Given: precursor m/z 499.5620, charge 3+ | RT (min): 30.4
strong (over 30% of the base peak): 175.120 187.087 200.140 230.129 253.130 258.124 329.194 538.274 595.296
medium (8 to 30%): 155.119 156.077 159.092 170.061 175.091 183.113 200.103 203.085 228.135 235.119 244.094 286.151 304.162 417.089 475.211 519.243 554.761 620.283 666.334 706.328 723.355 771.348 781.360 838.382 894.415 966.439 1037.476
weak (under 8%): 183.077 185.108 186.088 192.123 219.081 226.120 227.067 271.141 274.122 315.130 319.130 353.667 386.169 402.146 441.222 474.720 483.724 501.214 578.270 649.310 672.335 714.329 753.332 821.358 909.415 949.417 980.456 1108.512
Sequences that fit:
  AWMAAQDQPH(cam)ER 55%
  AWMAAQD(cam)QPHER 10%
Peaks accounted for under the best match:
| m/z | ion |
|---|---|
| 159.092 | Imm-W |
| 175.120 | y1 |
| 230.129 | a2 |
| 258.124 | b2 |
| 271.141 | int. AAQ |
| 274.122 | int. MAA |
| 286.151 | y2-H2O |
| 304.162 | y2 |
| 315.130 | int. AQD |
| 353.667 | y5-NH3++ |
| 386.169 | int. AAQD |
| 474.720 | y7-H2O++ |
| 475.211 | y7-NH3++ |
| 483.724 | y7++ |
| 519.243 | y8++ |
| 554.761 | y9++ |
| 578.270 | y4-NH3 |
| 595.296 | y4 |
| 620.283 | y10++ |
| 706.328 | y5-NH3 |
| 723.355 | y5 |
| 821.358 | y6-NH3 |
| 838.382 | y6 |
| 949.417 | y7-NH3 |
| 966.439 | y7 |
| 1037.476 | y8 |
| 1108.512 | y9 |

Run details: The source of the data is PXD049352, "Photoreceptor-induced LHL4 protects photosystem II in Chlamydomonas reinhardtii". In terms of species, the sample is from Chlamydomonas reinhardtii. enzyme=trypsin. Instrument | Orbitrap Exploris 480.